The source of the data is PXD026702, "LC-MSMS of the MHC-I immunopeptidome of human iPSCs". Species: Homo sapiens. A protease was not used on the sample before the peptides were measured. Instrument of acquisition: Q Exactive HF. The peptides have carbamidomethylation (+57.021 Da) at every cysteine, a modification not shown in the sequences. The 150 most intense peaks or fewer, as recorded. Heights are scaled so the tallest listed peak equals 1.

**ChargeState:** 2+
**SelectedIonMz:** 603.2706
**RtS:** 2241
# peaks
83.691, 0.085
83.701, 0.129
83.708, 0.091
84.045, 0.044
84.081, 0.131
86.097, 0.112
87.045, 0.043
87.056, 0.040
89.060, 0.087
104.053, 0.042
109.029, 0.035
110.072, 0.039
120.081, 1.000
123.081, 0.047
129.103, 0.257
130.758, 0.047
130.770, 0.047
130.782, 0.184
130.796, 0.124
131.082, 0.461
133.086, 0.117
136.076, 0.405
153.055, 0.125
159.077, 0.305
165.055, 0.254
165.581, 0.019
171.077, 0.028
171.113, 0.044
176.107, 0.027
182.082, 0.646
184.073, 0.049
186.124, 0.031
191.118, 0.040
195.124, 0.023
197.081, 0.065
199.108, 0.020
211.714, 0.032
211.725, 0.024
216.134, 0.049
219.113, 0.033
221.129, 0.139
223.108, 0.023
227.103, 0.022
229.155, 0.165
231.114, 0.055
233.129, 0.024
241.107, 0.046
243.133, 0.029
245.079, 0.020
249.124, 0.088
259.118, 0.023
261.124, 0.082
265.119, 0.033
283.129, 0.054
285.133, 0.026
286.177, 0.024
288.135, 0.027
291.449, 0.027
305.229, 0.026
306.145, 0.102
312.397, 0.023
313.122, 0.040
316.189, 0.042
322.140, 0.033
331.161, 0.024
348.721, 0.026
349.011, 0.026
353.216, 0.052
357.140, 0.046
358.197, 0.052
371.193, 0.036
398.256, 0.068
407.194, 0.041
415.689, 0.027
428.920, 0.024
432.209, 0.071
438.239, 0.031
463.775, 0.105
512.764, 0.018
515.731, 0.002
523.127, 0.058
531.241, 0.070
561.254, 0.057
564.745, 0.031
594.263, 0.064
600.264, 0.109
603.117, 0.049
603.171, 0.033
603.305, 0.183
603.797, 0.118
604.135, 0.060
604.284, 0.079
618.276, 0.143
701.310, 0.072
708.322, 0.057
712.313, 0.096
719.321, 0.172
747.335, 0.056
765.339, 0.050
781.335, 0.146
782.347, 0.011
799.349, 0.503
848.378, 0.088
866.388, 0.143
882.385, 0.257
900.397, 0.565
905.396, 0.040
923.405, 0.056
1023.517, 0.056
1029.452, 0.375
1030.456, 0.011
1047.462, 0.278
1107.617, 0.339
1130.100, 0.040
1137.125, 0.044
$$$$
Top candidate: SAFTSKDEGTY
Certainty: almost certain
Competing matches: none close
Calculated monoisotopic mass: 1204.5248 Da
Precursor mass error: +1.5 ppm
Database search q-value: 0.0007
Source protein: Thy-1 membrane glycoprotein (THY1, P04216)
Protein positions: 92-102
Explained peaks: y1 +Y 182.082; y2 +T 283.129; y6 712.313; y7 +S 799.349; y8 +T 900.397; y9 +F 1047.462; b2 +SA 159.077; b3 +F 306.145; b4 +T 407.194; b8 866.388; b9 +G 923.405; y2-H2O 265.119; y3-H2O 322.140; y7-H2O 781.335; y8-H2O 882.385; y9-H2O 1029.452; b3-H2O 288.135; b8-H2O 848.378; b9-H2O 905.396; a2 131.082; parent-H2O 2+ 594.263; int. AF-CO 191.118; int. SK 216.134; int. AF 219.113; int. FT-CO 221.129; int. FT-H2O 231.114; int. DE 245.079; int. FT 249.124; int. SKD 331.161; int. TSKD 432.209; immonium E-H2O 84.045; immonium K-NH3 84.081; immonium F 120.081; immonium Y 136.076; y9-H2O M+1 1030.456